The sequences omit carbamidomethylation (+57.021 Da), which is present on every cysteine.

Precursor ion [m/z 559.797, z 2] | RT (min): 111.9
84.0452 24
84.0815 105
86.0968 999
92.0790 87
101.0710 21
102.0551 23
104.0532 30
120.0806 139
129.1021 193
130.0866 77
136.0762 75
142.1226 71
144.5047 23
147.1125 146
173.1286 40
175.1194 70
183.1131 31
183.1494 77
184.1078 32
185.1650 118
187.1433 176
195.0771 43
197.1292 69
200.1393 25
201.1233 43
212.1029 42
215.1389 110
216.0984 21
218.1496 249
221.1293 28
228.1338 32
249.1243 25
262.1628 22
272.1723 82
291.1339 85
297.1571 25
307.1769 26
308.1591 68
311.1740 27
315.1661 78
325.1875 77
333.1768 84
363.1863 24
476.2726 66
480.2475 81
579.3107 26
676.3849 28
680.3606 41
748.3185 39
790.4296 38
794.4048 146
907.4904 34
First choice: NPINTVFDAK
Est. probability: 50%
Other candidates: NPLNTVFDAK [50%]
Observed mass: 1117.579 Da
Identified fragments, taking the likeliest candidate: 147.1125 y1, 218.1496 y2, 333.1768 y3, 480.2475 y4, 579.3107 y5, 680.3606 y6, 794.4048 y7, 907.4904 y8, 212.1029 b2, 325.1875 b3, 129.1021 y1-H2O, 130.0866 y1-NH3, 200.1393 y2-H2O, 201.1233 y2-NH3, 315.1661 y3-H2O, 195.0771 b2-NH3, 307.1769 b3-H2O, 308.1591 b3-NH3, 184.1078 a2, 216.0984 int. NT, 228.1338 int. IN, 84.0815 immonium K-NH3, 86.0968 immonium L/I, 120.0806 immonium F

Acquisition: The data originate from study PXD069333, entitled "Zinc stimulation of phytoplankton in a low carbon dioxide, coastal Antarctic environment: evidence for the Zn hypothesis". Shipboard incubation experiments with natural coastal Antarctic phytoplankton communities tested whether zinc, iron and vitamin B12 limit growth. Seawater was amended with iron, zinc, B12, combinations, or the iron chelator desferrioxamine B, and the biomass was analysed by metaproteomics to detect zinc and iron stress proteins. Sample conditions: organism: marine phytoplankton community (marine metagenome); material: seawater particulate biomass on GFF filter; setting: coastal Antarctic surface ocean, shipboard incubation; treatment: iron. Digested with trypsin. The peptides were measured on Orbitrap Fusion.